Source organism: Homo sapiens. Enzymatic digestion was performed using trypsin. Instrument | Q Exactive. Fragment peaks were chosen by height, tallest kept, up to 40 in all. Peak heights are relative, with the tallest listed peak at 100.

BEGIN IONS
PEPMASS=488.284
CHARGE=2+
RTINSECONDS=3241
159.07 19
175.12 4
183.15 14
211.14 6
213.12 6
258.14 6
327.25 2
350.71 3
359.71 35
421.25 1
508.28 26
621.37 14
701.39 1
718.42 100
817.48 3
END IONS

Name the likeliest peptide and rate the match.
SAVPLSFVR, 0.99

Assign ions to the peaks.
718.42 → y6
359.71 → y6^2
508.28 → y4
159.07 → b2
621.37 → y5
183.15 → internal-PL-CO
258.14 → b3
211.14 → internal-PL
175.12 → y1
817.48 → y7
350.71 → y6-H2O^2
421.25 → y3
701.39 → y6-NH3